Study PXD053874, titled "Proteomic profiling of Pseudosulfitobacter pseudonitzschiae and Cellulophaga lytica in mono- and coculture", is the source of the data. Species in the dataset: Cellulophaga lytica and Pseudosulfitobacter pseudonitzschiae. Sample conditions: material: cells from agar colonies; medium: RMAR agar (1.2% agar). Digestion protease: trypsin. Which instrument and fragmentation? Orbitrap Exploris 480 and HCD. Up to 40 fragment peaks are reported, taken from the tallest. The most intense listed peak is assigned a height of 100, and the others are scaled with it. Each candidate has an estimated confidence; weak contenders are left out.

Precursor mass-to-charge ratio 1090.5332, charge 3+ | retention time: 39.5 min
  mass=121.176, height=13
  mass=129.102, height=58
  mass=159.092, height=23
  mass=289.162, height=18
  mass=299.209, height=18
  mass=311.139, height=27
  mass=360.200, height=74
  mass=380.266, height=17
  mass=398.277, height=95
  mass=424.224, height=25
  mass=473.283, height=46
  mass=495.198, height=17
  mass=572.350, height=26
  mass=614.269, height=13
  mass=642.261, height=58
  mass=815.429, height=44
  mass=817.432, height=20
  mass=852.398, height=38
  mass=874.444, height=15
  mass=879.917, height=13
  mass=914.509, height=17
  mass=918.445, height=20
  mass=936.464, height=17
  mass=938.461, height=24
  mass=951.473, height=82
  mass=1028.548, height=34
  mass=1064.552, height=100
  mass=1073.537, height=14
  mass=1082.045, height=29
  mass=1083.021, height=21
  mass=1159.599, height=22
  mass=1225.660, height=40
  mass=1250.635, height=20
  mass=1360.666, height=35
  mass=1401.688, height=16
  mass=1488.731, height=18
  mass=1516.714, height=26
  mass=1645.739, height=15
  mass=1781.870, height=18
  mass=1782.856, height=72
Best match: HNDQFPLVIWQTGSGTQSNMNVNEVIANR - almost certain
Mods: none | Calculated mass: 3268.5684 Da | Precursor error: +2.9 ppm | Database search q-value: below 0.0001 | Measured neutral mass: 3268.578 Da
Fragment matches:
* 159.092 = W immonium
* 289.162 = y2
* 360.200 = y3
* 473.283 = y4
* 495.198 = b4
* 572.350 = y5
* 614.269 = a5
* 642.261 = b5
* 815.429 = y7
* 852.398 = b7
* 914.509 = y8
* 951.473 = b8
* 1028.548 = y9
* 1064.552 = b9
* 1159.599 = y10
* 1250.635 = b10
* 1360.666 = y12
* 1488.731 = y13
* 1781.870 = b16